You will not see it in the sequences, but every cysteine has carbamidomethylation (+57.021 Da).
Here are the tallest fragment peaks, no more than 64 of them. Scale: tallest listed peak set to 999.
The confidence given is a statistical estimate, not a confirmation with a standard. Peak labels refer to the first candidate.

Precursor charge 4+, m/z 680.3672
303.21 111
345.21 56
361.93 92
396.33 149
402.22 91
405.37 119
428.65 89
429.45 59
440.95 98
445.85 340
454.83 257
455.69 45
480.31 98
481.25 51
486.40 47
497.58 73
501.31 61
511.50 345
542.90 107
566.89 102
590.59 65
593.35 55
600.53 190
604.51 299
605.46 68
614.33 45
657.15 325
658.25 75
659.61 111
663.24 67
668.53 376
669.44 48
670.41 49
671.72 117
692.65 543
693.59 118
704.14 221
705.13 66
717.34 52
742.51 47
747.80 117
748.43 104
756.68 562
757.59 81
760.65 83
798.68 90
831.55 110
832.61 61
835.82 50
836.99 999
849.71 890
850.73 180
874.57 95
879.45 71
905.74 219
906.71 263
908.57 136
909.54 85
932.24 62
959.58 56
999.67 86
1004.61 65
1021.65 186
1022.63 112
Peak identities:
  849.71 y14++
  756.68 y13++
  692.65 y12++
  668.53 b11++
  511.50 b9++
  445.85 b11+++ or b8-H2O++
  657.15 y11++
  604.51 b10++ or y15+++
  454.83 b8++
  704.14 b12++
  600.53 y10++
  1021.65 b9
  908.57 b8
  405.37 b7++
  1022.63 b9 M+1
  542.90 y9++
  566.89 y14+++
  480.31 b4
  874.57 b15++
  361.93 b6++
  909.54 b8 M+1
  760.65 b13++
  1004.61 b9-NH3
  932.24 b16++
  593.35 b5
  486.40 y8++
Ranking:
1. DRAHLESVLWQAIDIDDRPTVIR | 0.99
Explained intensity: 57%
Bonds covered: 13 of 22
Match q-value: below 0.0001
Source protein: 1-deoxy-D-xylulose-5-phosphate synthase (dxs, U1FGB3)
Observed mass: 2717.440 Da

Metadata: Sampled organism(s): Cutibacterium granulosum DSM 20700. The peptides come from proteins digested with trypsin. Acquisition details: instrument Orbitrap Fusion Lumos, fragmentation CID. Fragment masses are of low resolution, good to about 0.5 m/z.